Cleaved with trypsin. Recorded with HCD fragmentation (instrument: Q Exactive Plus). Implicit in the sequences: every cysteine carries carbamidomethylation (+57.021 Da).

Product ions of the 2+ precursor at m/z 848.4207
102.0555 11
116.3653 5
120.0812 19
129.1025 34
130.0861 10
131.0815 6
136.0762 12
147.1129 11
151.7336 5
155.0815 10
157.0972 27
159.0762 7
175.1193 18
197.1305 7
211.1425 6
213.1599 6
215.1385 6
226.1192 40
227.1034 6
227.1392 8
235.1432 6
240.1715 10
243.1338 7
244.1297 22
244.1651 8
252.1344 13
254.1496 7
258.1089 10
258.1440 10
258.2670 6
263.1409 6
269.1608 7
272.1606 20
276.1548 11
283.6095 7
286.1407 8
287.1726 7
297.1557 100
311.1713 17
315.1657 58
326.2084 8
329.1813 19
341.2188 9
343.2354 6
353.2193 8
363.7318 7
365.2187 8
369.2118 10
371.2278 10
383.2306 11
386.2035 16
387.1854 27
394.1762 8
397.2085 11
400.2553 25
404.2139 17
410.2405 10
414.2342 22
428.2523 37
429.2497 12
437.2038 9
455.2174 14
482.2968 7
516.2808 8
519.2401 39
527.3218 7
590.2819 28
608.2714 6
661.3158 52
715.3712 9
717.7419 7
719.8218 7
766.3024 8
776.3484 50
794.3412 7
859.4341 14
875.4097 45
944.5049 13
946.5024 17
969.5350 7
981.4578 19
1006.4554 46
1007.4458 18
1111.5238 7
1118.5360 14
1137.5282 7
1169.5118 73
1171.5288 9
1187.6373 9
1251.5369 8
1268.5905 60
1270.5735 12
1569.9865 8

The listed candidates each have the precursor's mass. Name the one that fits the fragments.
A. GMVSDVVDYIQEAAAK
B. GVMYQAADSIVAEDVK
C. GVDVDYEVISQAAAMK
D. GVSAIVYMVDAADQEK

Option D, GVSAIVYMVDAADQEK.

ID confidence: very high, 99%
Assigned peaks:
E immonium	102.0555
a2	129.1025
y1-NH3	130.0861
int SA-CO	131.0815
Y immonium	136.0762
y1	147.1129
b2	157.0972
int SA	159.0762
int IV	213.1599
b3-H2O	226.1192
int VY-CO	235.1432
b3	244.1297
int SAI-H2O	254.1496
int QE	258.1089
y2-H2O	258.1440
int VY	263.1409
int SAI	272.1606
y2	276.1548
int VDA	286.1407
a4	287.1726
b4-H2O	297.1557
b4	315.1657
int VSAI	371.2278
y3-H2O	386.2035
y3-NH3	387.1854
a5	400.2553
y3	404.2139
b5-H2O	410.2405
b5	428.2523
y4	519.2401
b6	527.3218
y5	590.2819
y6	661.3158
y7	776.3484
y8	875.4097
y9	1006.4554
y10	1169.5118
y11-NH3	1251.5369
y11	1268.5905